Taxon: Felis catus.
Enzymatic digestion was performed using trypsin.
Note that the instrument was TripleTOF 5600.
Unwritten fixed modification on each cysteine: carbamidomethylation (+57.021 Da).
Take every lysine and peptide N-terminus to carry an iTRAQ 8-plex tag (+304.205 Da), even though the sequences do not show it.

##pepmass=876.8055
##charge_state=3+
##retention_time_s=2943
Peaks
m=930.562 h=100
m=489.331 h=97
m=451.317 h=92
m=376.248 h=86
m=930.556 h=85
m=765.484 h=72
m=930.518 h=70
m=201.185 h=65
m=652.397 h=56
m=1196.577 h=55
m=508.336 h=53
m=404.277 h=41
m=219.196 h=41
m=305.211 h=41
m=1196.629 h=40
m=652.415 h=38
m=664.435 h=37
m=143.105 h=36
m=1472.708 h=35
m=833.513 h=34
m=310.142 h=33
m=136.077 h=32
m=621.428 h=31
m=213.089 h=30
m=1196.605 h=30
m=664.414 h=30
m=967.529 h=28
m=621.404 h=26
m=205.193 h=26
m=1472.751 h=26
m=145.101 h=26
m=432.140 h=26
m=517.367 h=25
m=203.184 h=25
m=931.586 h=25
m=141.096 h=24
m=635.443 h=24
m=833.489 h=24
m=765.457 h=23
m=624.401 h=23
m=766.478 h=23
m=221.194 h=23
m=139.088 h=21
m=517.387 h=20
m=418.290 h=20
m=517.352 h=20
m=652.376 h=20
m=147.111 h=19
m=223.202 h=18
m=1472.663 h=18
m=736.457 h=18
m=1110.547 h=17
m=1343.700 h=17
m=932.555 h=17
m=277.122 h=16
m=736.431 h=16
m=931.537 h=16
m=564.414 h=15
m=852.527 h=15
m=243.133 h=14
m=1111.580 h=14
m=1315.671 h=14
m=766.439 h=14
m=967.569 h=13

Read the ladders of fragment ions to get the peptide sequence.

Precursor m/z 876.8055 at 3+ works out to 2627.395 Da neutral mass.

Here is the y series, read from the C-terminus and starting from water plus a proton (19.018):
y1 451.317: +432.299 = K(+304.21)
y2 508.336: +57.019 = G
y3 621.428: +113.092 = L/I
y4 736.457: +115.029 = D
y5 833.513: +97.056 = P
y6 930.556: +97.043 = P
End of the y ladder to MH+: 1697.85 = an open gap

Start at 1.007 (a proton) and follow the b series from the N-terminus:
b1 376.248: +375.241 = A with the terminal +304.21
b2 489.331: +113.083 = L/I
b3 652.397: +163.066 = Y
b4 765.484: +113.087 = L/I
b5 852.527: +87.043 = S
b? 1196.605: +344.078 = an open gap
b? 1472.708: +276.103 = perhaps E + F (order unknown)

b 1472.708 plus y 930.556 differs from the neutral mass plus two protons by 226.15 = an open gap

What the steps support is ALYLS[gap 344.078][gap 276.103][gap 226.15]PPDLGK; they leave the rest open. Read L as L or I.

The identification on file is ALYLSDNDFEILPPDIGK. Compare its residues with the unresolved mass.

- DND: calculated 344.097, observed 344.078
- FE: calculated 276.111, observed 276.103
- IL: calculated 226.168, observed 226.15
Its calculated mass is 2627.431 Da, and the precursor gives 2627.395.

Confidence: highly likely, 90%
Fragment matches: 489.33 = b2, 451.32 = y1, 376.25 = b1, 930.56 = y6, 765.48 = b4, 652.40 = b3, 508.34 = y2, 305.21 = tag ion, 1472.71 = b10, 833.51 = y5, 310.14 = internal-PPD, 136.08 = immonium Y, 621.43 = y3, 1196.61 = b8, 967.53 = b6, 624.40 = a3, 736.46 = y4, 1343.70 = b9, 852.53 = b5